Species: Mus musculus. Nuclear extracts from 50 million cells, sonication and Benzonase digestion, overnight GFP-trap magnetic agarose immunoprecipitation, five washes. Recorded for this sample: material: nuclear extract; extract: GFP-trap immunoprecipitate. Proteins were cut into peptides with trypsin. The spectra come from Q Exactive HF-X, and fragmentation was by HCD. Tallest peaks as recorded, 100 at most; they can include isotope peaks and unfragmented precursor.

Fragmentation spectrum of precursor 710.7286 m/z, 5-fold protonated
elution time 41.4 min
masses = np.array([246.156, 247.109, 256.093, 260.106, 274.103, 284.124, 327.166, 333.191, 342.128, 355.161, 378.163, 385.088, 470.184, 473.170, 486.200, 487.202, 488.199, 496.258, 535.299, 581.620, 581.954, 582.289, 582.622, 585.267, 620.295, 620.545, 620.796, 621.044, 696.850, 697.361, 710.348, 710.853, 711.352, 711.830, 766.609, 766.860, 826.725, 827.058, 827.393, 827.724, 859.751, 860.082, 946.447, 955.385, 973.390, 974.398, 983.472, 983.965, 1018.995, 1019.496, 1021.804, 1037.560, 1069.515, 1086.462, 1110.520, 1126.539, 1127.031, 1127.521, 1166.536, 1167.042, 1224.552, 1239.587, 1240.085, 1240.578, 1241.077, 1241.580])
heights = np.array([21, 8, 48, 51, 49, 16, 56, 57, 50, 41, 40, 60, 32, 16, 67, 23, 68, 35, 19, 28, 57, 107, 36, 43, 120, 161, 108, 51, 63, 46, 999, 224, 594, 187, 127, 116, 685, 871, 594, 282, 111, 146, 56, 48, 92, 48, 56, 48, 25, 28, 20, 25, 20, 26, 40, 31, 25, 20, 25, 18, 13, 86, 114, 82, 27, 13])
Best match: ADSVDPEMQVPENTASKGEGDAKERDLESTSEK
How sure: 0.90
Also possible: n/a
Modifications: none | Calculated mass: 3548.6060 Da | Precursor error: +0.2 ppm | Intensity explained: 53% | Backbone bonds with an ion: 9 of 32 | Source protein: Nuclear receptor corepressor 1 (Ncor1, Q60974) | Protein's organism: Mus musculus | Measured neutral mass: 3548.607 Da
Labelled peaks: 696.85 [y12++], 983.47 [y18++], 1019.00 [y19++], 1069.52 [y20++], 1126.54 [y21++], 1239.59 [y23++], 826.73 [y23+++], 859.75 [y24+++], 274.10 [b3], 488.20 [b5], 973.39 [b9], 256.09 [b3-H2O], 355.16 [b4-H2O], 470.18 [b5-H2O], 955.39 [b9-H2O], 260.11 [internal MQ], 342.13 [internal DPE], 473.17 [internal DPEM], 486.20 [internal PEMQ], 585.27 [internal PEMQV], 487.20 [internal PEMQ isotope], 827.06 [y23+++ isotope], 827.39 [y23+++ 2nd isotope], 827.72 [y23+++ 3rd isotope], 860.08 [y24+++ isotope], 974.40 [b9 isotope], 983.97 [y18++ isotope], 1019.50 [y19++ isotope], 1240.09 [y23++ isotope], 1240.58 [y23++ 2nd isotope], 1241.08 [y23++ 3rd isotope]